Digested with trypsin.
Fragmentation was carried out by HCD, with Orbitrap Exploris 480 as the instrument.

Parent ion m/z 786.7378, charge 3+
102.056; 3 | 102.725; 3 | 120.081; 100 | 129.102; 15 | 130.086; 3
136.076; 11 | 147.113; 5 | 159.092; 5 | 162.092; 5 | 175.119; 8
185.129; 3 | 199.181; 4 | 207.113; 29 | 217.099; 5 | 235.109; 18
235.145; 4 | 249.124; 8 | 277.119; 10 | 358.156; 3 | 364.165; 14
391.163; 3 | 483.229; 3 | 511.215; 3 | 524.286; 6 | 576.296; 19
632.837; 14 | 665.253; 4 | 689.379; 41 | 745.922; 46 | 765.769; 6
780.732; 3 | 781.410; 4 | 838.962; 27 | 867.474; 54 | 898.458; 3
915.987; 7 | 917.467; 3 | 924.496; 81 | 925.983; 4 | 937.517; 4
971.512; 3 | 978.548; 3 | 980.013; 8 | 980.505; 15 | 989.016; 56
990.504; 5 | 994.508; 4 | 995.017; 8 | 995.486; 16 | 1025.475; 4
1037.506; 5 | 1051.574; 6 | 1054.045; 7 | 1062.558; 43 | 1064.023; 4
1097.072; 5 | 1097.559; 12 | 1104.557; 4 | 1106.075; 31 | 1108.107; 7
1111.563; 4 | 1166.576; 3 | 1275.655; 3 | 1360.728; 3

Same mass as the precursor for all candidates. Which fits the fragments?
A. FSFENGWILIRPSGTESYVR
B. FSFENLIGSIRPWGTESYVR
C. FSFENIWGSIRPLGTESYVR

Candidate A: FSFENGWILIRPSGTESYVR.

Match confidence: 99%
Ions assigned:
- 102.056: imm. E
- 120.081: imm. F
- 136.076: imm. Y
- 159.092: imm. W
- 175.119: y1
- 207.113: a2
- 217.099: b2-H2O
- 235.109: b2
- 249.124: FE-CO internal
- 277.119: FE internal
- 364.165: b3-H2O
- 391.163: FEN internal
- 483.229: a4
- 511.215: b4
- 524.286: y4
- 576.296: y10++
- 632.837: y11++
- 665.253: b6-NH3
- 689.379: y12++
- 745.922: y13++
- 780.732: precursor-H2O+++
- 838.962: y14++
- 867.474: y15++
- 915.987: y16-NH3++
- 924.496: y16++
- 980.013: y17-H2O++
- 980.505: y17-NH3++
- 989.016: y17++
- 995.486: y9
- 1054.045: y18-NH3++
- 1062.558: y18++
- 1097.072: y19-H2O++
- 1097.559: y19-NH3++
- 1106.075: y19++
- 1360.728: y12-NH3